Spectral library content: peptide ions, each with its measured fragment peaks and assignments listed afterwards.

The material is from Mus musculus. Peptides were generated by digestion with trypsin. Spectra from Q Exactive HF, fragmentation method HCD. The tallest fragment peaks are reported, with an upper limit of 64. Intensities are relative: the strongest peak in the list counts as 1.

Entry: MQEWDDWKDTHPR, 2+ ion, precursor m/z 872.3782
(120.081, 0.13)
(129.102, 0.28)
(130.065, 0.05)
(130.086, 0.08)
(136.075, 0.24)
(147.112, 0.15)
(149.074, 0.29)
(158.092, 0.15) y1-NH3
(159.091, 0.22) imm(W)
(175.119, 0.85) y1
(200.101, 0.06)
(213.086, 0.06)
(215.138, 0.13)
(218.094, 0.07)
(218.114, 0.05)
(223.155, 0.13)
(223.178, 0.05)
(243.079, 0.14) b2-NH3
(243.133, 0.17)
(255.144, 0.05) y2-NH3
(258.107, 0.19) QE internal
(260.105, 0.48) b2
(260.136, 0.08)
(262.149, 0.05)
(272.171, 0.55) y2
(288.201, 0.16)
(342.128, 0.22)
(344.170, 0.08)
(361.197, 1.00)
(372.126, 0.05) b3-NH3
(389.147, 0.45) b3
(409.227, 0.06) y3
(490.240, 0.98)
(500.214, 0.07)
(510.278, 0.51) y4
(528.204, 0.06)
(625.301, 0.31) y5
(642.289, 0.14)
(649.287, 0.16)
(678.308, 0.06) y10++
(685.290, 0.66)
(702.313, 0.19)
(742.828, 0.07) y11++
(753.397, 0.20) y6
(764.318, 0.07)
(787.430, 0.08)
(792.398, 0.07)
(797.845, 0.07) y12-H2O++
(854.417, 0.05)
(855.405, 0.23)
(902.454, 0.13)
(939.471, 0.35) y7
(954.461, 0.05)
(1030.509, 0.24)
(1054.500, 0.28) y8
(1087.533, 0.23)
(1088.542, 0.42)
(1089.523, 0.06)
(1169.542, 0.38) y9
(1259.556, 0.07)
(1303.638, 0.05)
(1355.613, 0.28) y10
(1484.671, 0.25)
(1485.640, 0.12)
Posterior probability: 0.99

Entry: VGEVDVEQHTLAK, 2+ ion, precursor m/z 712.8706
(120.081, 0.39)
(129.102, 0.96) a2
(130.086, 0.39) y1-NH3
(136.076, 0.19)
(147.112, 0.53) y1
(157.097, 0.63) b2
(158.092, 0.18)
(159.090, 0.10)
(169.097, 0.13)
(169.133, 0.17)
(175.118, 0.96)
(183.112, 0.17)
(187.071, 0.40) GE internal
(187.107, 0.12)
(201.123, 0.25) y2-NH3
(204.134, 0.13)
(217.081, 0.13)
(218.149, 0.40) y2
(226.118, 0.17)
(239.113, 0.07) HT internal
(240.133, 0.14)
(244.165, 0.14)
(258.145, 0.25) a3
(272.134, 0.15)
(277.117, 0.12)
(283.140, 0.12)
(286.139, 1.00) b3
(295.177, 0.16)
(301.186, 0.36)
(331.233, 0.15) y3
(346.696, 0.15)
(362.110, 0.08)
(383.202, 0.21)
(401.165, 0.19) GEVD internal
(432.281, 0.16) y4
(444.229, 0.15)
(498.241, 0.37)
(500.234, 0.16) b5
(569.337, 0.17) y5
(570.314, 0.13)
(583.299, 0.19)
(595.345, 0.33)
(663.337, 0.18) y12++
(664.328, 0.08)
(674.347, 0.17)
(681.833, 0.07)
(694.329, 0.26)
(695.314, 0.34)
(697.395, 0.19) y6
(710.308, 0.17)
(789.460, 0.19)
(791.452, 0.18)
(826.437, 0.41) y7
(887.432, 0.22)
(894.425, 0.14)
(925.510, 0.27) y8
(997.524, 0.14)
(1007.528, 0.13)
(1040.539, 0.68) y9
(1108.549, 0.15)
(1133.514, 0.08)
(1136.566, 0.36)
(1139.603, 0.20) y10
(1221.651, 0.07)
Posterior probability: 0.99